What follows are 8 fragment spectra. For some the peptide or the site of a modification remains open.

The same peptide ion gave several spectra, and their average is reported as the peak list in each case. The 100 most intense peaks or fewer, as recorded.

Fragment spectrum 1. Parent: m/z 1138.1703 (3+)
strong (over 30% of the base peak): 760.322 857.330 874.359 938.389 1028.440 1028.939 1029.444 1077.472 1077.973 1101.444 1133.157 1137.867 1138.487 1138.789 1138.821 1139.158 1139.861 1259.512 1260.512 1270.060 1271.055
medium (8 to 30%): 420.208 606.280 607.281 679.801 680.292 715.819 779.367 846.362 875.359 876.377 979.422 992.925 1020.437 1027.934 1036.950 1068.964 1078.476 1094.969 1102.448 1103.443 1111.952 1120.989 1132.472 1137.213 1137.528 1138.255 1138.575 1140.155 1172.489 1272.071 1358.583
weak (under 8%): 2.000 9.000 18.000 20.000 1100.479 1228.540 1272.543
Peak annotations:
ion	m/z
y4	420.21
y5 +W	606.28
y8 +C[Carbamidomethyl]AT	938.39
y9 +Y	1101.44
y10 +A	1172.49
y11 +S	1259.51
y12 +V	1358.58
y12^2+	679.80
y17^2+	979.42
y22^2+	1270.06
b6	760.32
b7 +N	874.36
y18-17^2+	1027.93
b7-17	857.33
a7	846.36
parent-17^3+	1132.47
y5 isotope	607.28
y12^2+ isotope	680.29
b7 isotope	875.36
b7 2nd isotope	876.38
y9 isotope	1102.45
y9 2nd isotope	1103.44
y11 isotope	1260.51
Top candidate: ATYNFYNPQQNNWDLNAVSAYC[Carbamidomethyl]ATWDASK
How sure: probable
Formula: C152H210N40O49S

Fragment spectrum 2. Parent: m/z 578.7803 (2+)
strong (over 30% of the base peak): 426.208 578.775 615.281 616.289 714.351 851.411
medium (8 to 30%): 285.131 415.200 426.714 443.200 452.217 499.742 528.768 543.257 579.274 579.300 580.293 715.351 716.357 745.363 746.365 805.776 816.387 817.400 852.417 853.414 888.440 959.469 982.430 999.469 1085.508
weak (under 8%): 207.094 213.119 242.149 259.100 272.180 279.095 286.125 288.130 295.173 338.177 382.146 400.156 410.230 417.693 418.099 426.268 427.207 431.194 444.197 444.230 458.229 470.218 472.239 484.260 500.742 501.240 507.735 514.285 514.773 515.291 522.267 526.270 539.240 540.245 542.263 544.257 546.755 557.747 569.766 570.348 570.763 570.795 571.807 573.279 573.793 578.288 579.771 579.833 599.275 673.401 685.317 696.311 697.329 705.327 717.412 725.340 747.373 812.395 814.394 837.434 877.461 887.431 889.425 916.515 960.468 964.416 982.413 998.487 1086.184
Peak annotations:
ion	m/z
y2 +YR	338.18
y3 +N	452.22
y4 +Y	615.28
y5 +V	714.35
y6 +H	851.41
y6^2+	426.21
y7 +F	998.49
y7^2+	499.74
y8 +S	1085.51
y8^2+	543.26
b4	443.20
b5 +V	542.26
b6 +Y	705.33
b8 +NY	982.43
y5-17	697.33
y6-17^2+	417.69
b3-18	288.13
b8-18	964.42
a4	415.20
parent-18^2+	569.77
parent^2+	578.78
internal-FH	285.13
internal-VYNY	540.25
y6^2+ isotope	426.71
b4 isotope	444.20
parent^2+ isotope	579.27
parent^2+ 2nd isotope	579.77
y4 isotope	616.29
y5 isotope	715.35
y5 2nd isotope	716.36
y6 isotope	852.42
y6 2nd isotope	853.41
Top candidate: ASFHVYNYR
How sure: confident
Formula: C54H73N15O14

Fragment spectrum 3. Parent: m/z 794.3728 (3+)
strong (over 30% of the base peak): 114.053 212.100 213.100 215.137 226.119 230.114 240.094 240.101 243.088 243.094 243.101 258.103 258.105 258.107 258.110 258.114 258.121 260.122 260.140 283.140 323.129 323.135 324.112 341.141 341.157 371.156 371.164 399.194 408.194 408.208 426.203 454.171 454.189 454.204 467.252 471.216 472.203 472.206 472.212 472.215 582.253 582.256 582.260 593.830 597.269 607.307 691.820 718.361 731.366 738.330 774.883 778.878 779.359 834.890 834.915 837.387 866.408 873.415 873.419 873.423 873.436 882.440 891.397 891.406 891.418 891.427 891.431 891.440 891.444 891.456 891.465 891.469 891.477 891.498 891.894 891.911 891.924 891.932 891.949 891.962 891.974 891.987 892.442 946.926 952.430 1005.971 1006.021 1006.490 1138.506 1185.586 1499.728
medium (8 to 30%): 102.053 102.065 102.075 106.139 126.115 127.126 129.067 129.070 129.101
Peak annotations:
ion	m/z
y5	607.31
y7 +HE	873.42
y10 +SPK	1185.59
y14	1499.73
y15^2+ +G	778.88
y17^2+ +PQ	891.43
y19^2+ +TQ	1005.97
b1 +[Acetyl]-A	114.05
b2 +E	243.09
b3 +Q	371.16
b4 +T	472.20
y1-18	129.10
y6-18	718.36
y17-18^2+	882.44
y18-17^2+	946.93
b4-18	454.19
b5-18	582.25
Imm-E	102.05
Top candidate: [Acetyl]-AEQTQPQGEGGASPKHESLMEK
How sure: probable
Formula: C98H157N29O38S

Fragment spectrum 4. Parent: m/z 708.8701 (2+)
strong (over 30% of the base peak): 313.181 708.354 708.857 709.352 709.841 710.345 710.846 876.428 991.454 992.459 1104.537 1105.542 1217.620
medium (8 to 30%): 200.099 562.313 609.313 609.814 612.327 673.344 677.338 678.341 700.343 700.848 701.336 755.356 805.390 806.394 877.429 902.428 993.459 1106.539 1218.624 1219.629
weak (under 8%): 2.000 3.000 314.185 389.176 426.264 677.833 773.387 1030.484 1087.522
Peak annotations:
ion	m/z
y5	562.31
y6 +D	677.34
y7 +Q	805.39
y8 +A	876.43
y9 +D	991.45
y10 +L	1104.54
y11 +I	1217.62
y11^2+	609.31
y12^2+ +Q	673.34
b2 +AQ	200.10
b3 +I	313.18
b4 +L	426.26
b6 +DA	612.33
y10-17	1087.52
parent-17^2+	700.34
parent^2+	708.86
b3 isotope	314.19
y11^2+ isotope	609.81
y6 isotope	678.34
parent-17^2+ isotope	700.85
parent^2+ isotope	709.35
y7 isotope	806.39
y8 isotope	877.43
y9 isotope	992.46
y9 2nd isotope	993.46
y10 isotope	1105.54
y10 2nd isotope	1106.54
y11 isotope	1218.62
y11 2nd isotope	1219.63
Top candidate: AQILDAQDSQVTK
How sure: confident
Formula: C59H101N17O23

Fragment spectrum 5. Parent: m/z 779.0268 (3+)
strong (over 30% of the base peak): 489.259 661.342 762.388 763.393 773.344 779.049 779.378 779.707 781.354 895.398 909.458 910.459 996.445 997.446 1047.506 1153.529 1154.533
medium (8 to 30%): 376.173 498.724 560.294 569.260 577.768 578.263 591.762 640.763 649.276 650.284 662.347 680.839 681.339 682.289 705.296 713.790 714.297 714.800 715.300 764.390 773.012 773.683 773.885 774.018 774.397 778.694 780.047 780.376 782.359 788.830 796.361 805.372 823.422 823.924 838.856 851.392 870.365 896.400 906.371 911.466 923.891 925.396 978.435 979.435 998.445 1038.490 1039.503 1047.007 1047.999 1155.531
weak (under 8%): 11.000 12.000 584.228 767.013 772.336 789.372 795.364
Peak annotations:
ion	m/z
y3 +NN[Deamidated]K	376.17
y4 +L	489.26
y5 +A	560.29
y6 +T	661.34
y7 +T	762.39
y8 +F	909.46
y9 +E	1038.49
y10 +D	1153.53
b6	682.29
b7 +V	781.35
b8 +N	895.40
b9 +T	996.45
b9^2+	498.72
b10^2+ +W	591.76
b11^2+ +D	649.28
b12^2+ +E	713.79
b16^2+	923.89
b9-18	978.44
b11-17^2+	640.76
parent-18^3+	773.01
y6 isotope	662.35
b12^2+ isotope	714.30
b12^2+ 2nd isotope	714.80
b12^2+ 3rd isotope	715.30
y7 isotope	763.39
y7 2nd isotope	764.39
parent-18^3+ isotope	773.34
parent-18^3+ 2nd isotope	773.68
parent-18^3+ 3rd isotope	774.02
b7 isotope	782.36
b8 isotope	896.40
y8 isotope	910.46
y8 2nd isotope	911.47
b9-18 isotope	979.44
b9 isotope	997.45
b9 2nd isotope	998.45
y9 isotope	1039.50
y10 isotope	1154.53
y10 2nd isotope	1155.53
Top candidate: DAC[Carbamidomethyl]VHVVNTWDEFTTALNN[Deamidated]K
How sure: possible
Could also be: DAC[Carbamidomethyl]VHVVNTWDEFTTALN[Deamidated]NK (possible)

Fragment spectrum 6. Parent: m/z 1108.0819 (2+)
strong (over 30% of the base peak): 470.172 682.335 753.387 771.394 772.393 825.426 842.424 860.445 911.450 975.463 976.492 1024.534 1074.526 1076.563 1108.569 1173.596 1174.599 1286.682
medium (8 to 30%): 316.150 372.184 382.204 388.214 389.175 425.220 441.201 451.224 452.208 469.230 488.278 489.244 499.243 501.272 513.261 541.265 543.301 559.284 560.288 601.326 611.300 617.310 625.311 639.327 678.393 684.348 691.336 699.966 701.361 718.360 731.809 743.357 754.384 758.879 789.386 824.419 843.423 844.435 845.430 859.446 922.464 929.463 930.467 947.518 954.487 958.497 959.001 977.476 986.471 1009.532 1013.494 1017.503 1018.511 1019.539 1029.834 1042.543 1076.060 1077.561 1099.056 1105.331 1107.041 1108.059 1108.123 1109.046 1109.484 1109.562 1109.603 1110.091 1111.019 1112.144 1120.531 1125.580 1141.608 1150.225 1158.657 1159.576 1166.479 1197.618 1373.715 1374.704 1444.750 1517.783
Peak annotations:
ion	m/z
y4	488.28
y5 +E	617.31
y6 +T	718.36
y7 +A	789.39
y8 +A	860.45
y9 +D	975.46
y10 +V	1074.53
y11 +V	1173.60
y12 +I	1286.68
y13 +S	1373.72
y14 +A	1444.75
b10	771.39
b11 +A	842.42
b12 +S	929.46
b13 +I	1042.54
b14 +V	1141.61
b6-18	469.23
b8-18	611.30
b9-18	682.34
b10-18	753.39
b11-18	824.42
b12-18	911.45
b13-18	1024.53
parent-18^2+	1099.06
parent^2+	1108.06
b10-18 isotope	754.38
b10 isotope	772.39
b11 isotope	843.42
b11 2nd isotope	844.44
b11 3rd isotope	845.43
y11 isotope	1174.60
y13 isotope	1374.70
Top candidate: AAASSVAAAAASIVVDAATEAELR
How sure: confident
Formula: C93H159N27O35

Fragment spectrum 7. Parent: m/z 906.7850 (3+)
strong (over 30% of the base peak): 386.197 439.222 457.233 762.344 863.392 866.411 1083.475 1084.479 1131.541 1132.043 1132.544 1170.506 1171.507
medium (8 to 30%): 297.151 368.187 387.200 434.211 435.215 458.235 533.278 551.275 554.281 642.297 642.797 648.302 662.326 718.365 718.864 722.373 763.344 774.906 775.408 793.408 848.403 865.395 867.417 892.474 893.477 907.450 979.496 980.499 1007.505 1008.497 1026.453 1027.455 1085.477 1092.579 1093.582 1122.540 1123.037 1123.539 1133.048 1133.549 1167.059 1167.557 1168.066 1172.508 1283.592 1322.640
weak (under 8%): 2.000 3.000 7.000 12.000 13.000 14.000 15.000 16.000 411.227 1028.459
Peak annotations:
ion	m/z
y3 +VC[Carbamidomethyl]R	434.21
y4 +V	533.28
y5 +D	648.30
y6 +N	762.34
y7 +T	863.39
y8 +Y	1026.45
y9 +G	1083.48
y10 +S	1170.51
y11 +L	1283.59
y11^2+	642.30
y21^2+	1131.54
y22^2+ +A	1167.06
b5	386.20
b6 +A	457.23
b7 +P	554.28
b9 +PA	722.37
b10 +A	793.41
b11 +V	892.47
b12 +D	1007.51
b15 +LSD	1322.64
y21-18^2+	1122.54
b4-18	297.15
b5-18	368.19
b6-18	439.22
a12	979.50
internal-PPAAVD	551.28
b5 isotope	387.20
y3 isotope	435.22
b6 isotope	458.24
y11^2+ isotope	642.80
y6 isotope	763.34
b11 isotope	893.48
a12 isotope	980.50
b12 isotope	1008.50
y8 isotope	1027.46
y8 2nd isotope	1028.46
y9 isotope	1084.48
y9 2nd isotope	1085.48
y21-18^2+ isotope	1123.04
y21-18^2+ 2nd isotope	1123.54
y21^2+ isotope	1132.04
y21^2+ 2nd isotope	1132.54
y21^2+ 3rd isotope	1133.05
y22^2+ isotope	1167.56
y22^2+ 2nd isotope	1168.07
y10 isotope	1171.51
y10 2nd isotope	1172.51
Top candidate: AAATAAPPAAVDLSDLLSGYTNDVVC[Carbamidomethyl]R
How sure: confident
Formula: C116H188N32O41S

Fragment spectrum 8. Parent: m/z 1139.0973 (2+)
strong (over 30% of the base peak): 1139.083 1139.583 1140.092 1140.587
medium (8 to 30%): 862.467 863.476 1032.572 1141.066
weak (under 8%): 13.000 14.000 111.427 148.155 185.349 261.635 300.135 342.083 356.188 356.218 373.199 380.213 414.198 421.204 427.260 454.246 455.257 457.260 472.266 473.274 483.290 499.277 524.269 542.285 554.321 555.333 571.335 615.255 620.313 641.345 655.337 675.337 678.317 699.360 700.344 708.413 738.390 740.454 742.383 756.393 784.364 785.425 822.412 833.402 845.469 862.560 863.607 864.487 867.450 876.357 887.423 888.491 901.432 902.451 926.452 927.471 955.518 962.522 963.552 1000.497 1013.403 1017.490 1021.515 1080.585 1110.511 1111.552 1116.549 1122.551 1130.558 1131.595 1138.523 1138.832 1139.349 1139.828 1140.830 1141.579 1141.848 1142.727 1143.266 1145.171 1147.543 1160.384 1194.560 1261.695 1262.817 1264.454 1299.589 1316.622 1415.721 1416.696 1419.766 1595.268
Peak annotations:
ion	m/z
y3 +EPK	373.20
y4 +V	472.27
y5 +V	571.34
y6 +H	708.41
y8 +PG	862.47
y10 +AV	1032.57
b5	356.19
b6 +V	455.26
b7 +V	554.32
b8 +S	641.35
b10 +NF	902.45
b11 +D	1017.49
b12 +V	1116.55
b14 +EA	1316.62
b15 +V	1415.72
y4-18	454.25
y8-17	845.47
b9-17	738.39
b14-17	1299.59
a6	427.26
parent-17^2+	1130.56
parent^2+	1139.08
b7 isotope	555.33
parent^2+ isotope	1139.58
parent^2+ 2nd isotope	1140.09
parent^2+ 3rd isotope	1140.59
Top candidate: AAAAAVVSNFDVEAVPGHVVEPK
How sure: confident
Formula: C102H161N27O32

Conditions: organism=Zea mays. Fragmentation method: CID.